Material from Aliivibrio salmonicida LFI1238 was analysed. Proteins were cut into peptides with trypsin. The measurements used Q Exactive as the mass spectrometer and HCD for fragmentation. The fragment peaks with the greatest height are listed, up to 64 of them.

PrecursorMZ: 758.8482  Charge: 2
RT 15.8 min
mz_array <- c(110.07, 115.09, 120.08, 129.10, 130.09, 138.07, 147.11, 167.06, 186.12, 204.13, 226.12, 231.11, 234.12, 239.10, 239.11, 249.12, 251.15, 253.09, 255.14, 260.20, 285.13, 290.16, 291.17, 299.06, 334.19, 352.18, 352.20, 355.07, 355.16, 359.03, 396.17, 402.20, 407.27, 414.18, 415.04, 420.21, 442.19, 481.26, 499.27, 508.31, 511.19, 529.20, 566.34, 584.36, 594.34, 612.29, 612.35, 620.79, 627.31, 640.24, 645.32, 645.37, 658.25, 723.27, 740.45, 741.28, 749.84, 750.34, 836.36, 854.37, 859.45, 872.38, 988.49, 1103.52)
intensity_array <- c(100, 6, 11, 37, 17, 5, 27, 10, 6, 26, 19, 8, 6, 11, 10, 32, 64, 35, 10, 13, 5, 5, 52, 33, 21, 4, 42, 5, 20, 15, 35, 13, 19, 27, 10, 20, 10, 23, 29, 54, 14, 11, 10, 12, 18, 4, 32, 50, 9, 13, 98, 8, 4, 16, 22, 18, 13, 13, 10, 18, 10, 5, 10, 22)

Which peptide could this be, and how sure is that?
EFHDETLPQESGK
P(correct): 99%
Also possible: none

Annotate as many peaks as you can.
110.07 = immonium H, 120.08 = immonium F, 129.10 = y1-H2O, 130.09 = y1-NH3, 147.11 = y1, 186.12 = y2-H2O, 204.13 = y2, 226.12 = PQ internal, 249.12 = a2, 253.09 = HD internal, 285.13 = FH internal, 291.17 = y3, 355.16 = PQE internal, 396.17 = b3-H2O, 402.20 = y4-H2O, 414.18 = b3, 420.21 = y4, 442.19 = PQES internal, 511.19 = b4-H2O, 529.20 = b4, 620.79 = y11²⁺, 627.31 = y6-H2O, 640.24 = b5-H2O, 645.32 = y6, 658.25 = b5, 741.28 = b6-H2O, 749.84 = prec-H2O²⁺, 750.34 = prec-NH3²⁺, 854.37 = b7-H2O, 859.45 = y8, 872.38 = b7, 988.49 = y9, 1103.52 = y10

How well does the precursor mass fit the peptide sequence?
Since the calculated m/z is 758.8494, the error works out to -1.5 ppm.

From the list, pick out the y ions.
y1, y2, y3, y4, y6, y8, y9, y10 and y11.

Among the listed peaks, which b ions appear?
b3, b4, b5 and b7.